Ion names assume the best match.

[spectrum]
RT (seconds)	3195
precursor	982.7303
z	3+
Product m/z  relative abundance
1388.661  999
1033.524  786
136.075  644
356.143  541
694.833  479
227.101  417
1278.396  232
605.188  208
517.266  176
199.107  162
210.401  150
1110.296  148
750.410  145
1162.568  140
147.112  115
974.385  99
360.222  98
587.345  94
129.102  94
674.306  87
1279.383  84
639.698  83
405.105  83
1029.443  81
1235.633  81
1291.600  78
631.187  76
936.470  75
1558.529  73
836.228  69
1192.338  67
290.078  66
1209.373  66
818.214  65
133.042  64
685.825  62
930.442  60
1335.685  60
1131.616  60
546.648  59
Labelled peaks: 129.102 y1-H2O; 133.042 a1; 136.075 imm. Y; 147.112 y1; 199.107 internal PE-CO; 227.101 internal PE; 290.078 b2; 356.143 internal PEE; 360.222 y3; 405.105 b3; 517.266 y9 2+; 587.345 y5; 674.306 internal PGEYNI; 685.825 y12-H2O 2+; 694.833 y12 2+; 750.410 y6; 818.214 b8-H2O; 836.228 b8; 936.470 y8; 1033.524 y9; 1110.296 b10; 1162.568 y10; 1192.338 b11-NH3; 1209.373 b11; 1278.396 b12-H2O; 1279.383 b12-NH3; 1291.600 y11; 1388.661 y12; 1558.529 b14
Top candidate: C[Carbamidomethyl]EDN[Deamidated]GDGSC[Carbamidomethyl]NVSYVPEEPGEYNINVK
Estimated confidence: 0.80

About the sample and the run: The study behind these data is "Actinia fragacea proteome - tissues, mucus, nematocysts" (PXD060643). Origin (species): Actinia fragacea. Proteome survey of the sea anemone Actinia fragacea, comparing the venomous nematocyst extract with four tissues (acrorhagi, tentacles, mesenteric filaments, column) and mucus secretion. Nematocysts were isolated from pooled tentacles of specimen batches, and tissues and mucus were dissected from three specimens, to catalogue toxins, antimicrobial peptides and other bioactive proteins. SDT lysis with sonication (tissues homogenised), FASP with trypsin digestion, C18 desalting; nano-LC-MS/MS on PepMap C18 column, Q Exactive HF, positive mode, data-dependent top-15 acquisition. Sample conditions: extract: SDT buffer protein extract, trypsin digest. The protein sample was treated with trypsin for digestion. Mass spectrometer Q Exactive HF, fragmentation HCD.